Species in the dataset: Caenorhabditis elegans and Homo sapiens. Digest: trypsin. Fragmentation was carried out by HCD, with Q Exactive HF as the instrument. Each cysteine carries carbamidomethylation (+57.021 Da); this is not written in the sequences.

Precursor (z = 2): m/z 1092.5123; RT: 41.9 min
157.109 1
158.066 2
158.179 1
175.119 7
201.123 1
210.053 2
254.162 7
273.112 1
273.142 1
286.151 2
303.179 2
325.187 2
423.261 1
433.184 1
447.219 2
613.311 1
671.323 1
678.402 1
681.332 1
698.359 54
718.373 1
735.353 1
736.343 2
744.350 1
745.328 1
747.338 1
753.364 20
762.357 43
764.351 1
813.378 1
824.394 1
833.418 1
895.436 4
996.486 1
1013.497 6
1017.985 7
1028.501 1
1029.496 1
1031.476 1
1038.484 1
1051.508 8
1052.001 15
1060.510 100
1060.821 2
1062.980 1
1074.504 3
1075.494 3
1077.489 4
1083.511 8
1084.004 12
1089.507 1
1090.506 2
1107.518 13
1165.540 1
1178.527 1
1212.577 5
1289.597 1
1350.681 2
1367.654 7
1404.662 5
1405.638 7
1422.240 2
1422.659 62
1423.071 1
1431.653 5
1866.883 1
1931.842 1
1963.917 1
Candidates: {"RPAAAGNDAAPDVTDPSQM(ox)QR": 0.90}
Calculated mass: 2183.0025 Da
Matched intensity: 82%
Protein match: Mitochondrial import receptor subunit TOM20 homolog (tomm-20, Q19766)
Peak identities: 157.109 = y(1)-H2O, 175.119 = y(1), 201.123 = int(VT), 254.162 = b(2), 286.151 = y(2)-NH3, 303.179 = y(2), 433.184 = y(3)-NH3, 698.359 = y(6)-CH4SO, 735.353 = b(8)-H2O, 736.343 = b(8)-NH3, 744.350 = y(6)-H2O, 745.328 = y(6)-NH3, 753.364 = b(8), 762.357 = y(6), 824.394 = b(9), 895.436 = b(10), 1013.497 = y(9)-CH4SO, 1060.510 = precursor-CH4SO(2+), 1077.489 = y(9), 1083.511 = precursor-H2O(2+), 1084.004 = precursor-NH3(2+), 1089.507 = b(12)-H2O, 1090.506 = b(12)-H2O M+1, 1107.518 = b(12), 1367.654 = y(13)-CH4SO, 1404.662 = b(15)-H2O, 1405.638 = b(15)-NH3, 1422.659 = b(15), 1431.653 = y(13), 1963.917 = y(20)-CH4SO